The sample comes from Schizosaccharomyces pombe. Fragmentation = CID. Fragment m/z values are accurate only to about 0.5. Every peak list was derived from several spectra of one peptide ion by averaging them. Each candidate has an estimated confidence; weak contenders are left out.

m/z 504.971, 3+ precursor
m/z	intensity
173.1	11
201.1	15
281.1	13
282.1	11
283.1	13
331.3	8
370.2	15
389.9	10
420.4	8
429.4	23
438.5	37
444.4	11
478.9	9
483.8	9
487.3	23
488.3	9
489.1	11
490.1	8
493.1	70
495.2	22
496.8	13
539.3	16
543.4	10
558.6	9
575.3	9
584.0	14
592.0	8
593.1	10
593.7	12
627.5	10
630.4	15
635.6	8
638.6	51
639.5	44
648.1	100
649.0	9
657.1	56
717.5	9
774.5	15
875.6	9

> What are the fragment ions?
- 331.3: y3 +ALK
- 444.4: y4 +L
- 543.4: y5 +V
- 630.4: y6 +S
- 717.5: y7 +S
- 774.5: y8 +G
- 875.6: y9 +T
- 438.5: y9^2
- 593.1: y12^2 +PIV
- 657.1: y13^2 +Q
- 201.1: b2 +TV
- 539.3: b5 +QPI
- 370.2: b7^2 +VT
- 592.0: b12^2
- 627.5: b13^2 +A
- 429.4: y9-H2O^2
- 478.9: y10-H2O^2
- 584.0: y12-H2O^2
- 648.1: y13-H2O^2
- 389.9: b8-H2O^2
- 173.1: a2

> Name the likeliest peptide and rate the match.
TVQPIVTGSSVLALK
Confidence in the match: 0.99

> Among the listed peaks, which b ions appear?
b2, b5, b7, b12 and b13.

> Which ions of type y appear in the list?
y3, y4, y5, y6, y7, y8, y9, y12 and y13.